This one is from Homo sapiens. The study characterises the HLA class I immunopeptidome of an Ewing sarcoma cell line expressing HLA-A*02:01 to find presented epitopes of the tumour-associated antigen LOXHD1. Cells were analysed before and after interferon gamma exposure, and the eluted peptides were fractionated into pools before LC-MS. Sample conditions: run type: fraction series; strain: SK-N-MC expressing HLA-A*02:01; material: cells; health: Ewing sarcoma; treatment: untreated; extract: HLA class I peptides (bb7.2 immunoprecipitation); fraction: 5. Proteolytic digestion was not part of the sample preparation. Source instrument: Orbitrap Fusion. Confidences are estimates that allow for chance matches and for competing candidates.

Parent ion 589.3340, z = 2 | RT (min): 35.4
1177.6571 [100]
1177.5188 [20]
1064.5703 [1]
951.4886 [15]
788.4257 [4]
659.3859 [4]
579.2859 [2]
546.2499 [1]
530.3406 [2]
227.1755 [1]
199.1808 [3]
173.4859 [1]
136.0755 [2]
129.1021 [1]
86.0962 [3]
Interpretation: LLYEEGVRKA
Confidence in the match: 99%
PTMs: none
Mass error: +2.7 ppm
Protein: Vacuolar protein sorting-associated protein 51 homolog (VPS51, Q9UID3)
Taxon: Homo sapiens
Measured neutral mass: 1176.653 Da
Fragment matches:
- y5, 530.3406
- y6, 659.3859
- y7, 788.4257
- y8, 951.4886
- y9, 1064.5703
- b2, 227.1755
- a2, 199.1808
- prec, 1177.6571
- imm L/I, 86.0962
- imm Y, 136.0755